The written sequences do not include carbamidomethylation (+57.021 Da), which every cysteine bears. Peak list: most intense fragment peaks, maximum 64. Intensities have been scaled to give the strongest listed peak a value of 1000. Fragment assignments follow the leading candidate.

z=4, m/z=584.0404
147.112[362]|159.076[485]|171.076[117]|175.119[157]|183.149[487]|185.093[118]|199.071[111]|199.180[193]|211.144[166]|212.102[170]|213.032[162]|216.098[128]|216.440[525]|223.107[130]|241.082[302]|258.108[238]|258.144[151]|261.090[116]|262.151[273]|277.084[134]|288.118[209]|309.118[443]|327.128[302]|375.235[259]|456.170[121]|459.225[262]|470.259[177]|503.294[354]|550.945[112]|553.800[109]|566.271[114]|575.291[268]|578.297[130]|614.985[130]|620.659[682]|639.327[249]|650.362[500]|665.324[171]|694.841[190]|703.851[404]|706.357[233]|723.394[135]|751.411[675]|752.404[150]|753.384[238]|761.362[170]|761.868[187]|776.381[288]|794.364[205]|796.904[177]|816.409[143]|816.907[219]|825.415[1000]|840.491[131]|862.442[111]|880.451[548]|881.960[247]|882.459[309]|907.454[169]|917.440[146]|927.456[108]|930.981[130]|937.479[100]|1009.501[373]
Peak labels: 825.415: y15++, 620.659: y17+++, 703.851: y12++, 147.112: y1, 882.459: y16++ isotope, 327.128: b3-H2O, 639.327: y11++, 881.960: y16++, 753.384: y13++, 706.357: y19+++, 816.907: y15-NH3++, 694.841: y12-H2O++, 470.259: y4, 796.904: y14++, 258.144: y2-H2O, 816.409: y15-H2O++, 840.491: y7, 456.170: b4-H2O, 199.071: b2-H2O, 553.800: y9++
Proposed sequence: ESQEPLGSVEGNHETLRPPEK
ID confidence: very strong
Mods: none
Elemental formula: C98H157N29O37
Theoretical neutral mass: 2332.1295 Da
From protein: Nestin (NES, A0AAA9SDR8)
Neutral mass: 2332.132 Da

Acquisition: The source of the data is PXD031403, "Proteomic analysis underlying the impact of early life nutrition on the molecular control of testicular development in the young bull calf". The sample originates from Bos taurus. Conditions of this sample: material: testes parenchyma. enzyme=trypsin. Setup: Q Exactive, HCD.